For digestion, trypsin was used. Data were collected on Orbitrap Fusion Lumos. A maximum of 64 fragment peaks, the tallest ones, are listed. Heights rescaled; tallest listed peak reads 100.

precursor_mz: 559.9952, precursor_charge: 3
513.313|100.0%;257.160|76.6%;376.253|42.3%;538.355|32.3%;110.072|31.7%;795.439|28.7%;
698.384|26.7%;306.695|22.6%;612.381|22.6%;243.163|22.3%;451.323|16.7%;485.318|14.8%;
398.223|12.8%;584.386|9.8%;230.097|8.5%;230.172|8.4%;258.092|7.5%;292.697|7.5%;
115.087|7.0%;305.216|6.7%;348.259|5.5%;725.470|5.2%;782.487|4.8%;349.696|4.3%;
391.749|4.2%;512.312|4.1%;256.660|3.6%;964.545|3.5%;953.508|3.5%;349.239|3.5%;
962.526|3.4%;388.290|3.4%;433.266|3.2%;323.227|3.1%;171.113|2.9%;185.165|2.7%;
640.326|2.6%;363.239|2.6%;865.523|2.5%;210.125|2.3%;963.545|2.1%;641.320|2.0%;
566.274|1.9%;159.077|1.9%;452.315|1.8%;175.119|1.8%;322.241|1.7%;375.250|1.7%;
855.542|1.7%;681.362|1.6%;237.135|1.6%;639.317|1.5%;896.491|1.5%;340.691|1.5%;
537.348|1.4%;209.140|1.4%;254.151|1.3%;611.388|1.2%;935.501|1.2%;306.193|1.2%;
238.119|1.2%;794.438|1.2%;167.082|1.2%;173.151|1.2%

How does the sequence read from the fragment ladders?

The 3+ precursor at m/z 559.9952 corresponds to a neutral mass of 1676.964 Da.

y-ion series, C-terminus onward, starting at 19.018 (water plus a proton):
y1 451.323: +432.305 = K(+304.21)
y2 538.355: +87.032 = S
y3 698.384: +160.029 = C(+57.02)
y4 795.439: +97.055 = P
y5 896.491: +101.052 = T
y6 953.508: +57.017 = G
Subtracting the last y ion from MH+: 724.46 = a gap, left open

Here is the b series, read from the N-terminus and starting from a proton (1.007):
b1 376.253: +375.246 = A with the terminal +304.21
b2 513.313: +137.060 = H
b3 612.381: +99.068 = V
b4 725.470: +113.089 = L/I
b5 782.487: +57.017 = G

The peptide that matches is (tmtpro)-AHVIGTPC(cam)SK(tmtpro), with a calculated mass of 1676.953 Da. The ladders do not distinguish L from I.

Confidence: 0.99
Fragment ions:
110.072	immonium H
159.077	int(GT)
171.113	int(IG)
209.140	int(HV-CO)
230.097	int(PC(cam)-CO)
237.135	int(HV)
257.160	b2^2
258.092	int(PC(cam))
305.216	whole tag
306.695	b3^2
340.691	y3-H2O^2
348.259	a1
349.696	y3^2
363.239	b4^2
376.253	b1
391.749	b5^2
398.223	y4^2
433.266	b6-H2O^2
451.323	y1
485.318	a2
513.313	b2
538.355	y2
584.386	a3
612.381	b3
681.362	y3-NH3
698.384	y3
725.470	b4
782.487	b5
795.439	y4
865.523	b6-H2O
896.491	y5
935.501	y6-H2O
953.508	y6